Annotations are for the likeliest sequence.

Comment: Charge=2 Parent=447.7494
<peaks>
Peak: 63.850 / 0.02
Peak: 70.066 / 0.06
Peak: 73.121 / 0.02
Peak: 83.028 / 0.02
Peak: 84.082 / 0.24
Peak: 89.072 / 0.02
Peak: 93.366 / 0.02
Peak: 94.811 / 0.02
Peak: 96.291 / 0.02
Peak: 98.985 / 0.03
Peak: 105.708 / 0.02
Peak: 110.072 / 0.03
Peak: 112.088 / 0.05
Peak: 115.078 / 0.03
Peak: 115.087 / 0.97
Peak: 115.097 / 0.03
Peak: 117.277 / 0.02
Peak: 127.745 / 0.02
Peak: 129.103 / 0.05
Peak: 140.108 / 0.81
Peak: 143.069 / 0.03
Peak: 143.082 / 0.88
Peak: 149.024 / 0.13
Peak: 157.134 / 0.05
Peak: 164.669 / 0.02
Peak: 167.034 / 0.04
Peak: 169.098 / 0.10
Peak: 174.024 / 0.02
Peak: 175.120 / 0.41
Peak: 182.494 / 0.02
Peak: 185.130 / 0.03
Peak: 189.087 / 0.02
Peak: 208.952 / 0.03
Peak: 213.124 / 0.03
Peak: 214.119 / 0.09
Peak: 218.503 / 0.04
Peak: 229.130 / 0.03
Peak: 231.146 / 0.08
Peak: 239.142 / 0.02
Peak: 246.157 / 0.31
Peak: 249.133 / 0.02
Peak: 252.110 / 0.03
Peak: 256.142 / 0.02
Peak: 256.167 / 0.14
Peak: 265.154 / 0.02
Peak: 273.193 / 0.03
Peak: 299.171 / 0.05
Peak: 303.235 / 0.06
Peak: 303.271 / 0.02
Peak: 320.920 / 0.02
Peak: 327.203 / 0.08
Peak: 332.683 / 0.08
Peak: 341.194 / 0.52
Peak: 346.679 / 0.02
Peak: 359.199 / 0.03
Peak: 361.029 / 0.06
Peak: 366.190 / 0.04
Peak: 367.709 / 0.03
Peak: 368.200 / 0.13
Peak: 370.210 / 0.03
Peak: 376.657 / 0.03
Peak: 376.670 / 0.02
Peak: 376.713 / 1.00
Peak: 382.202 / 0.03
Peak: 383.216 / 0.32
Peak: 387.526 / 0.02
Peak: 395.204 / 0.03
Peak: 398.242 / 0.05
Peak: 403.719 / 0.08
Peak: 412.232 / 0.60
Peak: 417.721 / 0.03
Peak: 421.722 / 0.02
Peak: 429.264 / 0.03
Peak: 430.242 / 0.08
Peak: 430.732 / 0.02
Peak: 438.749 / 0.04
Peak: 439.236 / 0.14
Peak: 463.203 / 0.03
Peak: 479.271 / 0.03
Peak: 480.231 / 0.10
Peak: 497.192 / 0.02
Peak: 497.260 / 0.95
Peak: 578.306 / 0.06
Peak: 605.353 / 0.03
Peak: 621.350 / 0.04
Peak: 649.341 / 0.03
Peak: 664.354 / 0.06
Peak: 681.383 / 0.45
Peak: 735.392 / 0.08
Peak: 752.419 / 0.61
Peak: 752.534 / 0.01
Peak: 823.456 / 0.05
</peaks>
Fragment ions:
175.120 → y1+ +R
246.157 → y2+ +A
383.216 → y3+ +H
497.260 → y4+ +N
249.133 → y4++
681.383 → y5+ +K(prop)
341.194 → y5++
752.419 → y6+ +A
376.713 → y6++
823.456 → y7+ +A
412.232 → y7++
143.082 → b2+ +AA
214.119 → b3+ +A
398.242 → b4+ +K(prop)
649.341 → b6+ +NH
229.130 → y2-NH3+
366.190 → y3-NH3+
480.231 → y4-NH3+
664.354 → y5-NH3+
332.683 → y5-NH3++
735.392 → y6-NH3+
368.200 → y6-NH3++
403.719 → y7-NH3++
115.087 → a2+
621.350 → a6+
438.749 → prec-H2O++
439.236 → prec-NH3++
252.110 → int. NH
256.167 → int. AK(prop)
299.171 → int. K(prop)N
327.203 → int. AAK(prop)
370.210 → int. AK(prop)N
110.072 → imm. H
112.088 → imm. R-NH3
ID: AAAK(prop)NHAR (90%)
Elemental formula: C37H63N15O11
Calculated mass: 893.4831 Da
Intensity explained: 74%
Bonds covered: 7 of 7
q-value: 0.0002
Organism: Homo sapiens
Measured neutral mass: 893.484 Da

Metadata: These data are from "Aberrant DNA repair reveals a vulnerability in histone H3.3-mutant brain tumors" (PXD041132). The biological source of the sample is Homo sapiens. Conditions of this sample: strain: U2OS; material: cells (histone gel bands from total extract). Protein cleavage by trypsin. Recorded with HCD fragmentation (instrument: Q Exactive HF).